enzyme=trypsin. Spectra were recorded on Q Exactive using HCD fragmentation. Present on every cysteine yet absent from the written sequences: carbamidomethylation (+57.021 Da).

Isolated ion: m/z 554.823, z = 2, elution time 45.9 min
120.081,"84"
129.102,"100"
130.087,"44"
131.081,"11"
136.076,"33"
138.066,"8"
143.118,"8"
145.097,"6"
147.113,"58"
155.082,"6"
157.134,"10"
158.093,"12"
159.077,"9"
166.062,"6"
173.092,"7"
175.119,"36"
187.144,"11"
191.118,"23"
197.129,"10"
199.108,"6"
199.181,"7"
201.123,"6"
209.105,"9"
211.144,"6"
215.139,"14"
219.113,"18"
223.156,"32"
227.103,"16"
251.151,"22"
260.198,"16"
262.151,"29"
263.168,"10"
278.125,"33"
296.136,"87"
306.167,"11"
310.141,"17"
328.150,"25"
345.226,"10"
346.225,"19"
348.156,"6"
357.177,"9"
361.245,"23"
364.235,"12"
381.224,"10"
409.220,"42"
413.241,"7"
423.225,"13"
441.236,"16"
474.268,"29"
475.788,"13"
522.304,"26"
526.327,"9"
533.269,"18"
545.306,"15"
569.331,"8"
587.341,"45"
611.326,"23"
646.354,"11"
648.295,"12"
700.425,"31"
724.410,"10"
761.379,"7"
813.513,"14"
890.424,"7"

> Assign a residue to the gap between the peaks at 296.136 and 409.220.
With a residue mass of 113.084, leucine or isoleucine (L/I) matches the gap of 113.084.

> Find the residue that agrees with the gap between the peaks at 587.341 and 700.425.
Measured gap 113.084 versus residue mass 113.084: a match to leucine or isoleucine (L/I).

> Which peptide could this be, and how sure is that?
SAHILPETLK
Estimated probability: 99%
Alternatives: none close

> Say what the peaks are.
129.102 (y1-H2O+); 296.136 (b3+); 147.113 (y1+); 587.341 (y5+); 130.087 (y1-NH3+); 409.220 (b4+); 278.125 (b3-H2O+); 700.425 (y6+); 522.304 (b5+); 328.150 (int PET); 361.245 (y3+); 310.141 (int PET-H2O); 260.198 (y2+); 441.236 (int LPET); 813.513 (y7+); 475.788 (y8++); 364.235 (int HIL); 131.081 (a2+); 381.224 (a4+); 159.077 (b2+); 569.331 (y5-H2O+)
Another precursor seems to contribute: SKAIEITSNATAEGLR [z=3] - 175.119 (y1+); 345.226 (y3+); 474.268 (y4+); 545.306 (y5+); 646.354 (y6+)